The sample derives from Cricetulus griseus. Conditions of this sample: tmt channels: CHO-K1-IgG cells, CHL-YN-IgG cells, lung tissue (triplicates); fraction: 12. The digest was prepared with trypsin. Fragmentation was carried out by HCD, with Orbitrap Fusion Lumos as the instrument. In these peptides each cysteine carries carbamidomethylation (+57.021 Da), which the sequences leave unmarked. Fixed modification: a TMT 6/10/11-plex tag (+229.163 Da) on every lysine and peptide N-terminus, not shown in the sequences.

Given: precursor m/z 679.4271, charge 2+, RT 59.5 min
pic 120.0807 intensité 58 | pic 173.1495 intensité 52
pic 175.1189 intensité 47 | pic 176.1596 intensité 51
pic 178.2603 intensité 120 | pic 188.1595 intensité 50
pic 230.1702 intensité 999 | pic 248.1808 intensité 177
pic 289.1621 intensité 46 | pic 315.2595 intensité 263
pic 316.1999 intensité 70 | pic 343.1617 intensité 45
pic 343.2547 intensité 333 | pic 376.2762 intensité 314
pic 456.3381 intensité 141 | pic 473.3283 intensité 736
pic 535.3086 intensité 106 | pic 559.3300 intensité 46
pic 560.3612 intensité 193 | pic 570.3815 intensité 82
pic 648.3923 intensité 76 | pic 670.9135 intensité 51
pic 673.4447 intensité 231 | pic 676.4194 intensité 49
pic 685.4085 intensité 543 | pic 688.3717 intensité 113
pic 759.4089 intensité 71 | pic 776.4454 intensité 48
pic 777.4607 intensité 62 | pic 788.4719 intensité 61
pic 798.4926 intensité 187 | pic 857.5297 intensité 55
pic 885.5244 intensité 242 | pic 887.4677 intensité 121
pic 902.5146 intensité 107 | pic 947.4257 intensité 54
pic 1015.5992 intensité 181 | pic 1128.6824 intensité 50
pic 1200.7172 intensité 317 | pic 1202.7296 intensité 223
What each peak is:
- intact tag, 230.1702
- a1, 315.2595
- internal LND, 343.1617
- b1, 343.2547
- y1, 376.2762
- b2, 456.3381
- y2, 473.3283
- y3, 560.3612
- b3, 570.3815
- precursor-17(2+), 670.9135
- y4, 673.4447
- b4, 685.4085
- y5, 788.4719
- b5, 798.4926
- a6, 857.5297
- b6, 885.5244
- y6, 902.5146
- y7, 1015.5992
Matches:
  ILNDLSPK | very high
Modifications: only the fixed ones | Chemical formula: C56[13C]8H110N12[15N]2O17 | Theoretical neutral mass: 1356.8382 Da | Share of listed intensity explained: 70% | Cleavages seen: 7 of 7 | Precursor neutral mass: 1356.840 Da | Residues the ladder does not order: none